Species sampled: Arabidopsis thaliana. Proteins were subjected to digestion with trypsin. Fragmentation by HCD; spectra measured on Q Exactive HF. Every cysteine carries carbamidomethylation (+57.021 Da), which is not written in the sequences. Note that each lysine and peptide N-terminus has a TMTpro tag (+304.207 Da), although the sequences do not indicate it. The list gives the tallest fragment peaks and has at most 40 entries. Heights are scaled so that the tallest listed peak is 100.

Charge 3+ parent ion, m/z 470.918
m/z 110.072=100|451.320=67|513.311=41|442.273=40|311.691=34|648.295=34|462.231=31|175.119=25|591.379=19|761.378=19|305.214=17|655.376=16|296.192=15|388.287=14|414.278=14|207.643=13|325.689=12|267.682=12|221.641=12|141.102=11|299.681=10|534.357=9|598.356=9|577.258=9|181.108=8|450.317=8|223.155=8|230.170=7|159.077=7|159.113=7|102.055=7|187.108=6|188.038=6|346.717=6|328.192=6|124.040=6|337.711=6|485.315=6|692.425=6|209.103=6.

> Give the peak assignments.
175.119 -> y1 +R, 462.231 -> y4 +ASE, 577.258 -> y5 +D, 648.295 -> y6 +A, 761.378 -> y7 +I, 442.273 -> b1 +H, 221.641 -> b1++, 513.311 -> b2 +A, 325.689 -> b3++ +H, 414.278 -> a1, 485.315 -> a2, 159.077 -> int AS, 181.108 -> int AH-CO, 209.103 -> int AH, 102.055 -> imm E, 110.072 -> imm H, 305.214 -> whole tag

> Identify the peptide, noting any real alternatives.
HAHIADASER, 0.99

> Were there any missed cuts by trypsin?
No missed sites.

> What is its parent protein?
SNARE-interacting protein KEULE (KEU, Q9C5X3), residues 320 to 329; the same sequence is also encoded elsewhere (other genes: 2).

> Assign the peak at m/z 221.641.
The ion at m/z 221.641 is b1++, corresponding to the first residue (H), charge 2+.

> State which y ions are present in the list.
y1, y4, y5, y6 and y7.